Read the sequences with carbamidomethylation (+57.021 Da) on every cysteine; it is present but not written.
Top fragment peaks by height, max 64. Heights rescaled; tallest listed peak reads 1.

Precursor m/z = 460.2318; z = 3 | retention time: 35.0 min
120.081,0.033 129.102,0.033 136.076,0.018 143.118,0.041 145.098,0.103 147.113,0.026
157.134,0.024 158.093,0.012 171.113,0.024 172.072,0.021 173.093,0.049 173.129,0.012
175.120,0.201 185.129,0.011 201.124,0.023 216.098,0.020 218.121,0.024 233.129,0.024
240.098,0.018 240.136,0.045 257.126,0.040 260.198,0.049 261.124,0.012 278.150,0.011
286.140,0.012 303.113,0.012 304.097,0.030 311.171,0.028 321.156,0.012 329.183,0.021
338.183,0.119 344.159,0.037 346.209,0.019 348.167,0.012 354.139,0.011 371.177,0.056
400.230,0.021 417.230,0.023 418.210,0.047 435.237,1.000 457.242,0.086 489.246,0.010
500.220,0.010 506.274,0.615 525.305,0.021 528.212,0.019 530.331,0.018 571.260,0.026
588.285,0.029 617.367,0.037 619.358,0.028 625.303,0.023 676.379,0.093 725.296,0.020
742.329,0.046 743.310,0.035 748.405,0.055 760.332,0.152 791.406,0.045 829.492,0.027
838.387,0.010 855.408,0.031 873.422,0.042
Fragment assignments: 136.076: immonium Y | 143.118: int GL-CO | 157.134: int LA-CO | 158.093: y_1-NH3 | 171.113: int GL | 173.129: a_2 | 175.120: y_1 | 185.129: int LA | 201.124: b_2 | 216.098: int SQ | 218.121: y_3 2+ | 233.129: int PY-CO | 257.126: int QQ | 261.124: int PY | 286.140: int DGL | 304.097: int MDG | 311.171: b_3-H2O | 321.156: y_2-NH3 | 329.183: b_3 | 338.183: y_2 | 344.159: int SQQ | 418.210: y_3-NH3 | 435.237: y_3 | 457.242: b_4 | 489.246: y_4-NH3 | 506.274: y_4 | 571.260: b_5-NH3 | 588.285: b_5 | 619.358: y_5 | 676.379: y_6 | 742.329: b_7-H2O | 743.310: b_7-NH3 | 760.332: b_7 | 791.406: y_7 | 855.408: b_8-H2O | 873.422: b_8
Rank 1: ISQQMDGLAPYR (very high, 99%)
Modified residues: none
Mass error: +1.8 ppm
Intensity explained: 79%
Observed mass: 1377.674 Da

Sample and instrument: The sample was taken from Homo sapiens. Digested with trypsin. Fragmentation type: HCD.